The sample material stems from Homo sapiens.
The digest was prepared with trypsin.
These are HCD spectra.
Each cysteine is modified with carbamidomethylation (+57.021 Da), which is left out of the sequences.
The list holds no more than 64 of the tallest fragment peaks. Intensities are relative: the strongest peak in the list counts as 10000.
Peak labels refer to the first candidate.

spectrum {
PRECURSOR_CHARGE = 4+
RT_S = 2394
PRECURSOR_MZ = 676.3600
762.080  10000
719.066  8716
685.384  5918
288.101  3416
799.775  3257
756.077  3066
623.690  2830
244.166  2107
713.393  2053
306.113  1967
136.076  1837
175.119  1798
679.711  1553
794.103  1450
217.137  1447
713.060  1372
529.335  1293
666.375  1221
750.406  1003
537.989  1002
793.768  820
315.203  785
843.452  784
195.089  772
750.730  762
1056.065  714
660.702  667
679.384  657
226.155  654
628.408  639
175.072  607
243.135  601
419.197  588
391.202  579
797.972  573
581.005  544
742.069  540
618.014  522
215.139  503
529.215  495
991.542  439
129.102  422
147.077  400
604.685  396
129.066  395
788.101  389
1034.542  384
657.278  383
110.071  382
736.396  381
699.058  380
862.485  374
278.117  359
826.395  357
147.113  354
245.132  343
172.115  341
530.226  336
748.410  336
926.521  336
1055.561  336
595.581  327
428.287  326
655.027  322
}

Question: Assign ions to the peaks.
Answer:
y1	175.119
y3++	244.166
y14+++	537.989
y15+++	581.005
y16+++	604.685
y17+++	623.690
y18+++	666.375
y19+++	685.384
y20+++	719.066
y21+++	762.080
y22+++	799.775
b2	175.072
b3	306.113
b4	419.197
y14-NH3++	797.972
y15-NH3++	862.485
y17-NH3++	926.521
b3-H2O	288.101
b5-H2O	530.226
a2	147.077
a3	278.117
a4	391.202
int. GA	129.066
int. IE-CO	215.139
int. MI-CO	217.137
int. IE	243.135
int. MI	245.132

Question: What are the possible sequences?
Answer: SSMIETGQGAEGGLSLRVQNSLRRR
ID confidence: 99%

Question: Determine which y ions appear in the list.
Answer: y1, y3, y14, y15, y16, y17, y18, y19, y20, y21 and y22.

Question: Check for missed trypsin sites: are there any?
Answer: 3, namely after R17, R23 and R24.

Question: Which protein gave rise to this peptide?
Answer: Regulator of G-protein signaling 3 (RGS3, P49796), residues 916 to 940.

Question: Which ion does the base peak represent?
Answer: mz=762.080; ion=y21+++; description=the last 21 residues (ETGQGAEGGLSLRVQNSLRRR), charge 3+